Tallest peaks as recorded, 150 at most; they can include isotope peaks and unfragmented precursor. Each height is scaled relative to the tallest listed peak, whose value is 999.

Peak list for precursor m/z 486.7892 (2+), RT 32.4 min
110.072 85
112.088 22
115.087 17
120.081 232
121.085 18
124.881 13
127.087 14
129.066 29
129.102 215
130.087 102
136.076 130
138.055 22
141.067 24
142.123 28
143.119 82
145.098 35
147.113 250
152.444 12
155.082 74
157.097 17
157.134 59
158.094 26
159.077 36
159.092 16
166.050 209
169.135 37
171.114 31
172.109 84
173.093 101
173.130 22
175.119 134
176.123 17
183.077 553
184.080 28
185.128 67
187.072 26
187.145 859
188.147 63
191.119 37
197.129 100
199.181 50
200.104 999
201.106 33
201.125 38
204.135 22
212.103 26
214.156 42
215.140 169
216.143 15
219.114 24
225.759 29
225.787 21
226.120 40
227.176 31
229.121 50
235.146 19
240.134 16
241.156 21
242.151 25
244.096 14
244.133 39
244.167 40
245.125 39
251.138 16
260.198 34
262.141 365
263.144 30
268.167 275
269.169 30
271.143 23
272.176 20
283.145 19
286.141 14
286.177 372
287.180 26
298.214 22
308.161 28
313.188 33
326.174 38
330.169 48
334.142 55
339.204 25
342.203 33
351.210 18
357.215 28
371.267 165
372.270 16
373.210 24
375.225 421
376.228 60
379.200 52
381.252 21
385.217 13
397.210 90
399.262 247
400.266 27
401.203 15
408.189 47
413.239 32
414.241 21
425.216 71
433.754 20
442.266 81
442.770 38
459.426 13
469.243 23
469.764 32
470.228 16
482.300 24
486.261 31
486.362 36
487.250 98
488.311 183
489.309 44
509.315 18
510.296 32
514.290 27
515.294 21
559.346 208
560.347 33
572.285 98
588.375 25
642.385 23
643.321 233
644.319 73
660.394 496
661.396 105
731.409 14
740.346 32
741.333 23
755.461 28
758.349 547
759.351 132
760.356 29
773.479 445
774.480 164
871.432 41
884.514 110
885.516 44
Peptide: AQITALIDK
Est. probability: 50%
Alternative assignments: AQITAIIDK (confidence 50%)
Leucine and isoleucine cannot be told apart here.
Peaks accounted for (top candidate):
- 147.113: y1
- 262.141: y2
- 375.225: y3
- 559.346: y5
- 660.394: y6
- 773.479: y7
- 200.104: b2
- 313.188: b3
- 129.102: y1-18
- 130.087: y1-17
- 244.133: y2-18
- 357.215: y3-18
- 642.385: y6-18
- 755.461: y7-18
- 884.514: y8-17
- 442.266: y8-18^2
- 183.077: b2-17
- 397.210: b4-17
- 172.109: a2
- 145.098: internal TA-28
- 155.082: internal TA-18
- 157.134: internal AL-28
- 173.093: internal TA
- 185.128: internal AL
- 199.181: internal LI-28
- 201.125: internal ID-28
- 214.156: internal QI-28
- 227.176: internal LI
- 229.121: internal ID
- 242.151: internal QI
- 268.167: internal ITA-18
- 286.177: internal ITA
- 298.214: internal ALI
- 342.203: internal LID
- 399.262: internal ITAL
- 413.239: internal ALID
- 184.080: b2-17 M+1
- 201.106: b2 M+1
- 263.144: y2 M+1
- 269.169: internal ITA-18 M+1
- 287.180: internal ITA M+1
- 376.228: y3 M+1
- 400.266: internal ITAL M+1
- 442.770: y8-18^2 M+1
- 560.347: y5 M+1
- 661.396: y6 M+1
- 774.480: y7 M+1
- 885.516: y8-17 M+1
Probably co-isolated: TLDAFYSR (2+), giving y1 175.119, b2 215.140, b3 330.169, b4 401.203, y3 425.216, y4 572.285, y5 643.321, y6 758.349, y7 871.432

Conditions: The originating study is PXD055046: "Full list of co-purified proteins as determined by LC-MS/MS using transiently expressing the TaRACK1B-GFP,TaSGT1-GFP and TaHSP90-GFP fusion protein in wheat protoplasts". Sample origin: Triticum aestivum. Sample details: material: protoplasts; genotype: transient expression of TaSGT1-GFP; treatment: bait TaSGT1-GFP; time: 16 h after transfection; extract: immunoprecipitation eluate. enzyme=trypsin. Ions fragmented via HCD.